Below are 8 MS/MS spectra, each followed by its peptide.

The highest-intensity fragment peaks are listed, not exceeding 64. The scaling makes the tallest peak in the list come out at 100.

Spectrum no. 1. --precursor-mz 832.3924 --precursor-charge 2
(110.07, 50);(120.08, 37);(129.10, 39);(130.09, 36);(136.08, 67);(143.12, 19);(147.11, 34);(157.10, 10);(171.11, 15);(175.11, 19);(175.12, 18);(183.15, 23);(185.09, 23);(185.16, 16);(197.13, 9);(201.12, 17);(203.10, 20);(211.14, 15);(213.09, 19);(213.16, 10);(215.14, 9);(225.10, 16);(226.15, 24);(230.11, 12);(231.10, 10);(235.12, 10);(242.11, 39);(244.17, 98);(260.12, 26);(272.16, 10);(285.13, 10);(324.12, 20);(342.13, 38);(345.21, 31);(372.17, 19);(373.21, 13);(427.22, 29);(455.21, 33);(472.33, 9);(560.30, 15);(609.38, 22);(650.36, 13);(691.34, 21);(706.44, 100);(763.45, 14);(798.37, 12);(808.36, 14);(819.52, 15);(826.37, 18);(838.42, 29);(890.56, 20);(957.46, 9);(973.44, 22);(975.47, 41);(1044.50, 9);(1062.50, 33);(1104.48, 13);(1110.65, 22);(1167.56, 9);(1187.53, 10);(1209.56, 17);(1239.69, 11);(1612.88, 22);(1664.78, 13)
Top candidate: (pyro)-QTEIFSHFMTNTPK (prob. 0.99)
Formula: C75H110N18O23S
Error: -0.6 ppm
Precursor neutral mass: 1662.770 Da
Peaks accounted for:
147.11	y(1)
244.17	y(2)
345.21	y(3)
560.30	y(5)
691.34	y(6)
838.42	y(7)
975.47	y(8)
1062.50	y(9)
1209.56	y(10)
213.09	b(2)
342.13	b(3)
455.21	b(4)
826.37	b(7)
973.44	b(8)
1104.48	b(9)
129.10	y(1)-H2O
130.09	y(1)-NH3
226.15	y(2)-H2O
957.46	y(8)-H2O
324.12	b(3)-H2O
808.36	b(7)-H2O
1187.53	b(10)-H2O
185.09	a(2)
427.22	a(4)
203.10	internal TE-CO
225.10	internal SH
231.10	internal TE
285.13	internal HF
372.17	internal FSH
110.07	imm. H
120.08	imm. F

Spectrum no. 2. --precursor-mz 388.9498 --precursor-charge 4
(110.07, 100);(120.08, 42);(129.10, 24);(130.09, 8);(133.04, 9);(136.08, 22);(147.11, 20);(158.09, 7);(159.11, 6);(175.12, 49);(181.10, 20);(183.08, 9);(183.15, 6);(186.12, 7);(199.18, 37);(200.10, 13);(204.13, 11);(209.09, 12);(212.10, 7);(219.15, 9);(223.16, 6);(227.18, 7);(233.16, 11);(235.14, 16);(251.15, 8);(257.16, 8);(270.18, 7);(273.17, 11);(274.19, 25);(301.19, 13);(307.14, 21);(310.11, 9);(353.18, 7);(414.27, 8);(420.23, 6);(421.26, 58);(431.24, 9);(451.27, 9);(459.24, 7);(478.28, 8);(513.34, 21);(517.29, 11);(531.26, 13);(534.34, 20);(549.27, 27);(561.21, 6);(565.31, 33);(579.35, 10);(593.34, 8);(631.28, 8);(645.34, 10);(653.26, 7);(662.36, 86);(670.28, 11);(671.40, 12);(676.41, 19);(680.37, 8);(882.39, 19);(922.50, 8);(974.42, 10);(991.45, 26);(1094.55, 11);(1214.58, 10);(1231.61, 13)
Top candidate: (pyro)-QPLHGDHNHLFVR (prob. 0.99)
Formula: C70H101N23O18
Error: +0.4 ppm
Precursor neutral mass: 1551.770 Da
Peaks accounted for:
175.12	y(1)
274.19	y(2)
421.26	y(3)
534.34	y(4)
671.40	y(5)
922.50	y(7)
1094.55	y(9)
1231.61	y(10)
209.09	b(2)
459.24	b(4)
631.28	b(6)
882.39	b(8)
158.09	y(1)-NH3
257.16	y(2)-NH3
1214.58	y(10)-NH3
307.14	b(6)-H2O^2+
181.10	a(2)
431.24	a(4)
223.16	internal LH-CO
251.15	internal LH
310.11	internal HGD
110.07	imm. H
120.08	imm. F

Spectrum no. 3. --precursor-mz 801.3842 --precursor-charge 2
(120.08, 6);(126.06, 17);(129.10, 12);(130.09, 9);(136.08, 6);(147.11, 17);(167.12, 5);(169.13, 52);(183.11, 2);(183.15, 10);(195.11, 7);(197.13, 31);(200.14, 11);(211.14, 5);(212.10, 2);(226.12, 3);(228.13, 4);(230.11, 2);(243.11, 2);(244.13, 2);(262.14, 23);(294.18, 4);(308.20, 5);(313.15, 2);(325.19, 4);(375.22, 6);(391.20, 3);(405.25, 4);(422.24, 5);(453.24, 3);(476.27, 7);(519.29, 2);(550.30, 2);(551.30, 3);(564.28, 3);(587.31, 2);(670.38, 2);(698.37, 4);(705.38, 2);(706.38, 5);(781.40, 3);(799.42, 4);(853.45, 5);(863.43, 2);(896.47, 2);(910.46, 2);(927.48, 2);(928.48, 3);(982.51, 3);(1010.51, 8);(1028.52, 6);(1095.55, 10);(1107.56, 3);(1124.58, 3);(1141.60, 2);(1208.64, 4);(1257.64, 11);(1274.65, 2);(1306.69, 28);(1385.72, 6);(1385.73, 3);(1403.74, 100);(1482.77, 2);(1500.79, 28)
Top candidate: NLYSNFGEIGQTMK (prob. 0.90)
Formula: C70H108N18O23S
Error: -1.1 ppm
Precursor neutral mass: 1600.754 Da
Peaks accounted for:
147.11	y(1)
564.28	y(5)
863.43	y(8)
228.13	b(2)
391.20	b(3)
129.10	y(1)-H2O
130.09	y(1)-NH3
200.14	a(2)
120.08	imm. F
136.08	imm. Y

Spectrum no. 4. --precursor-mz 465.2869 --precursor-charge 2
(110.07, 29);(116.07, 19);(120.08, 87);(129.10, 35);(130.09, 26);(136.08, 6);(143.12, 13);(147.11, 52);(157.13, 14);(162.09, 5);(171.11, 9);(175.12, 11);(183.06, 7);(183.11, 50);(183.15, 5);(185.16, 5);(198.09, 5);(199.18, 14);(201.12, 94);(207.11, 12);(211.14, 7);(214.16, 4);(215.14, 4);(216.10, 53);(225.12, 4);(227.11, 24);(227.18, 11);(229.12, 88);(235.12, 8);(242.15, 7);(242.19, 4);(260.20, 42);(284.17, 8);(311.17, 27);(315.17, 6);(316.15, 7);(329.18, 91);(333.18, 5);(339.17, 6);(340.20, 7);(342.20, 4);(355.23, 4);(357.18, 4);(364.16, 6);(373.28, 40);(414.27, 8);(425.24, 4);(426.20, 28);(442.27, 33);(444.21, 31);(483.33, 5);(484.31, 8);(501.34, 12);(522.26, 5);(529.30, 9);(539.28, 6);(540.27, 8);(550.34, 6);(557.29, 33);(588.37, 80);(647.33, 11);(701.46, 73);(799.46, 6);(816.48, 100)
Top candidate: IDISQLLK (prob. 0.99)
Formula: C42H76N10O13
Error: -0.1 ppm
Precursor neutral mass: 928.559 Da
Peaks accounted for:
147.11	y(1)
260.20	y(2)
373.28	y(3)
501.34	y(4)
588.37	y(5)
701.46	y(6)
816.48	y(7)
229.12	b(2)
342.20	b(3)
557.29	b(5)
129.10	y(1)-H2O
130.09	y(1)-NH3
242.19	y(2)-H2O
483.33	y(4)-H2O
484.31	y(4)-NH3
799.46	y(7)-NH3
539.28	b(5)-H2O
540.27	b(5)-NH3
201.12	a(2)
529.30	a(5)
198.09	internal SQ-H2O
199.18	internal LL-CO
214.16	internal QL-CO
216.10	internal SQ
227.18	internal LL
242.15	internal QL
311.17	internal ISQ-H2O
316.15	internal DIS
329.18	internal ISQ
355.23	internal QLL
442.27	internal ISQL
444.21	internal DISQ

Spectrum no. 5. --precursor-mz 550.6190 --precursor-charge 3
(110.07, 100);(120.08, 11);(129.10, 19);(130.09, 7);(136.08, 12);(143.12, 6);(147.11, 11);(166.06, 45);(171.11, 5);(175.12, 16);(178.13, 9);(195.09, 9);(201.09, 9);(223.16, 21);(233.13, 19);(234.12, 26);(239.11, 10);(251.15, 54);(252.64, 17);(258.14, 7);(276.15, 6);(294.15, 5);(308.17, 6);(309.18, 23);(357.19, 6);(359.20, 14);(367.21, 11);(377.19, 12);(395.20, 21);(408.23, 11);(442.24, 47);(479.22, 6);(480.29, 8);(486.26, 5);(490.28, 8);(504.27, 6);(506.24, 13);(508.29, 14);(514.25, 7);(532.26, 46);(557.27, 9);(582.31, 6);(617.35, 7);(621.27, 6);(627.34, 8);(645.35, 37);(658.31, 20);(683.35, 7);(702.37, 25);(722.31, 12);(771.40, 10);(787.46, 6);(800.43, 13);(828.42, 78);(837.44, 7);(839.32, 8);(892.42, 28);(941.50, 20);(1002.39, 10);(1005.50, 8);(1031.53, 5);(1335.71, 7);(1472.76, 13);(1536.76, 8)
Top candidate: IHGVTHIGLTDM(ox)PSR (prob. 0.99)
Formula: C70H116N22O22S
Error: -0.2 ppm
Precursor neutral mass: 1648.835 Da
Peaks accounted for:
175.12	y(1)
359.20	y(3)
506.24	y(4)
621.27	y(5)
722.31	y(6)
892.42	y(8)
1005.50	y(9)
1536.76	y(14)
251.15	b(2)
308.17	b(3)
508.29	b(5)
645.35	b(6)
408.23	b(8)^2+
442.24	y(4)-CH4SO
557.27	y(5)-CH4SO
658.31	y(6)-CH4SO
771.40	y(7)-CH4SO
828.42	y(8)-CH4SO
941.50	y(9)-CH4SO
1335.71	y(13)-CH4SO
1472.76	y(14)-CH4SO
490.28	b(5)-H2O
627.34	b(6)-H2O
223.16	a(2)
480.29	a(5)
617.35	a(6)
258.14	internal GVT
294.15	internal HGV
395.20	internal HGVT
110.07	imm. H

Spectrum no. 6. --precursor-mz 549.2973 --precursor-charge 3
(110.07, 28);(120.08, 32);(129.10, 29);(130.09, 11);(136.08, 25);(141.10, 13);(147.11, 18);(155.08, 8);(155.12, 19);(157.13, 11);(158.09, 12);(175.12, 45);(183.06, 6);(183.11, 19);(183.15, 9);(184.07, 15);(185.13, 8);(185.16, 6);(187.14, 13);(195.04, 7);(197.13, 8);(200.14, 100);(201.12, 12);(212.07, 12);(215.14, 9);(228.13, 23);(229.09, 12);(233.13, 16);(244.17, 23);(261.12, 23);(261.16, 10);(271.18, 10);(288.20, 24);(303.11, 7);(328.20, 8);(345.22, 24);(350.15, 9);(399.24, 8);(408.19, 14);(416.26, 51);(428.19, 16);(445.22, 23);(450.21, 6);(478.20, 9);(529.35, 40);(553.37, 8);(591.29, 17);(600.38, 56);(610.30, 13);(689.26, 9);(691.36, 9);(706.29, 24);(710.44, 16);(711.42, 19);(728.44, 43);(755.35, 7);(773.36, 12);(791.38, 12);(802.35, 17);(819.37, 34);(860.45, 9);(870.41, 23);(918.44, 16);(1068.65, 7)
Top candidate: NNPDHGALVQALAGLR (prob. 0.99)
Formula: C70H116N24O22
Error: +0.3 ppm
Precursor neutral mass: 1644.870 Da
Peaks accounted for:
175.12	y(1)
288.20	y(2)
345.22	y(3)
416.26	y(4)
529.35	y(5)
600.38	y(6)
728.44	y(7)
1068.65	y(11)
229.09	b(2)
706.29	b(7)
819.37	b(8)
918.44	b(9)
158.09	y(1)-NH3
271.18	y(2)-NH3
328.20	y(3)-NH3
399.24	y(4)-NH3
711.42	y(7)-NH3
212.07	b(2)-NH3
689.26	b(7)-NH3
802.35	b(8)-NH3
791.38	a(8)
157.13	internal AL-CO
185.13	internal AL
200.14	internal VQ-CO
228.13	internal VQ
350.15	internal PDH
478.20	internal PDHGA
591.29	internal PDHGAL
110.07	imm. H

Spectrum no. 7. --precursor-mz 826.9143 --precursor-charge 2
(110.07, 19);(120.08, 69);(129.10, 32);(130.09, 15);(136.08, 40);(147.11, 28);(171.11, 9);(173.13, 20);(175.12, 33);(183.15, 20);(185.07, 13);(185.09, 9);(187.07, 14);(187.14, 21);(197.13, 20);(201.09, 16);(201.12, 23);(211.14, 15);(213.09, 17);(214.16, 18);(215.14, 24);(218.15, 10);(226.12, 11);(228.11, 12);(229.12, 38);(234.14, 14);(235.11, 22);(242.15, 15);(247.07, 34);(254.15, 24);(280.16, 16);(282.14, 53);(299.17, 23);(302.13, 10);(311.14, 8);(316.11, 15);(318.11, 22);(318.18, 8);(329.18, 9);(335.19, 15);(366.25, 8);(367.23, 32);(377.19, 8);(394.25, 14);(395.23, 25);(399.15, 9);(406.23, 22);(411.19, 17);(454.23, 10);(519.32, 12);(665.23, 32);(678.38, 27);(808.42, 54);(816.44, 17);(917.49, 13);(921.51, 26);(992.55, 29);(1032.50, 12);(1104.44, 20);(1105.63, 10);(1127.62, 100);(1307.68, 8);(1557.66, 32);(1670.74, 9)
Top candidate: MDAETLALGTMIATSK (prob. 0.99)
Formula: C69H121N17O25S2
Error: -1.2 ppm
Precursor neutral mass: 1651.814 Da
Peaks accounted for:
147.11	y(1)
234.14	y(2)
335.19	y(3)
406.23	y(4)
519.32	y(5)
808.42	y(8)
921.51	y(9)
992.55	y(10)
1105.63	y(11)
247.07	b(2)
318.11	b(3)
129.10	y(1)-H2O
130.09	y(1)-NH3
242.15	internal ALG
302.13	internal AET
316.11	internal DAE

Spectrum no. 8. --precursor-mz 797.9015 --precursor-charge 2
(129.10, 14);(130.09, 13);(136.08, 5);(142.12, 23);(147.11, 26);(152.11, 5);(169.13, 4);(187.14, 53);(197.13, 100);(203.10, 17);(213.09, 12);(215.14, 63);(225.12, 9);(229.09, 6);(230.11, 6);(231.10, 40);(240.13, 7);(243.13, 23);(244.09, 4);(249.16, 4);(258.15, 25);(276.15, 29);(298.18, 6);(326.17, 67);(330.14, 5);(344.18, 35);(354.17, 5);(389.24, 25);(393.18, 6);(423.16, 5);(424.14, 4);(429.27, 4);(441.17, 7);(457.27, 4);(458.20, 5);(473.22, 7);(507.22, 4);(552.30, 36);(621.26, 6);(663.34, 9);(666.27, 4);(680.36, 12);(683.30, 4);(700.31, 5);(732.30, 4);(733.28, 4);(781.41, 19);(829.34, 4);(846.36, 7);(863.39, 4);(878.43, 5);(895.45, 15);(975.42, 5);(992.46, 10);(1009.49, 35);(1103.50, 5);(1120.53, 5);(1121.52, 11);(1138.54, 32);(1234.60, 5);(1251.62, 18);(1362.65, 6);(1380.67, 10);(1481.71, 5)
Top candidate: ITELENNTQYLEK (prob. 0.99)
Formula: C69H111N17O26
Error: -0.1 ppm
Precursor neutral mass: 1593.788 Da
Peaks accounted for:
147.11	y(1)
276.15	y(2)
389.24	y(3)
552.30	y(4)
680.36	y(5)
781.41	y(6)
895.45	y(7)
1009.49	y(8)
1138.54	y(9)
1251.62	y(10)
1380.67	y(11)
1481.71	y(12)
215.14	b(2)
344.18	b(3)
457.27	b(4)
129.10	y(1)-H2O
130.09	y(1)-NH3
258.15	y(2)-H2O
663.34	y(5)-NH3
878.43	y(7)-NH3
992.46	y(8)-NH3
1120.53	y(9)-H2O
1121.52	y(9)-NH3
1234.60	y(10)-NH3
1362.65	y(11)-H2O
197.13	b(2)-H2O
326.17	b(3)-H2O
187.14	a(2)
429.27	a(4)
203.10	internal TE-CO
213.09	internal TE-H2O
225.12	internal EL-H2O
229.09	internal NN
230.11	internal TQ
231.10	internal TE
243.13	internal EL
244.09	internal EN
330.14	internal NNT
393.18	internal TQY
458.20	internal NNTQ
473.22	internal TELE
507.22	internal NTQY
136.08	imm. Y

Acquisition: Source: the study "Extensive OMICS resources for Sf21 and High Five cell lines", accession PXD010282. Organisms in this study: Spodoptera frugiperda and Trichoplusia ni. Digested with trypsin. The software merged each recognised isotope cluster into one peak at charge 1.